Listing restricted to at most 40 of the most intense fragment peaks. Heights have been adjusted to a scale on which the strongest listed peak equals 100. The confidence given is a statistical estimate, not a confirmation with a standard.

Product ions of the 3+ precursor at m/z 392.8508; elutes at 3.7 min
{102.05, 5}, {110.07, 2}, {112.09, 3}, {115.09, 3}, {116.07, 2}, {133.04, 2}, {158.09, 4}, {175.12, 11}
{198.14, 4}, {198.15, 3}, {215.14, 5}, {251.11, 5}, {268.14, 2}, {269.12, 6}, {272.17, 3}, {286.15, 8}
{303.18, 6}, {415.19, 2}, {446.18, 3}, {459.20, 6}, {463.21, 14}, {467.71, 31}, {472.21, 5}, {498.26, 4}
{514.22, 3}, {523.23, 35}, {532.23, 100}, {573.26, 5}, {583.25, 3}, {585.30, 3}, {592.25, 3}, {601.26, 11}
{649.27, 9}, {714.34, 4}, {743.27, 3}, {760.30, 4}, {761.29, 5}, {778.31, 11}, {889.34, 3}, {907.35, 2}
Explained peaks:
* 175.12 = y1
* 303.18 = y2
* 463.21 = y3
* 592.25 = y4
* 649.27 = y5
* 778.31 = y6
* 467.71 = y7^2
* 532.23 = y8^2
* 585.30 = b5
* 714.34 = b6
* 158.09 = y1-NH3
* 286.15 = y2-NH3
* 446.18 = y3-NH3
* 760.30 = y6-H2O
* 761.29 = y6-NH3
* 459.20 = y7-NH3^2
* 523.23 = y8-H2O^2
* 215.14 = a2
* 415.19 = internal ERE
* 472.21 = internal EREG
* 102.05 = E immonium
* 112.09 = R-NH3 immonium
* 133.04 = C(cam) immonium
Sequence: IEREGEC[+57.0215]QR
Assignment confidence: 0.99
Modified residues: carbamidomethylation on C7
Molecular formula: C45H77N17O18S
Mass error: -4.0 ppm
Share of listed intensity explained: 81%
Cleavages seen: 8 of 8
From protein: Poly [ADP-ribose] polymerase 1 (PARP1, P09874)
Position in protein: 839-847
Protein's organism: Homo sapiens

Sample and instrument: Sample organism: Homo sapiens. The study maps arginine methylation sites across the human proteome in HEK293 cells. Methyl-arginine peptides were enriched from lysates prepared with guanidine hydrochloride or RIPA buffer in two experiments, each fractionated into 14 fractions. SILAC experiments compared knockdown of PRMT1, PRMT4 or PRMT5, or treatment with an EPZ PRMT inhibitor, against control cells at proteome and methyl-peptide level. Conditions of this sample: strain: HEK293; material: cells; extract: total proteome; method: SILAC labelling; fraction: 05. Protein cleavage by trypsin. Ion dissociation was performed by HCD.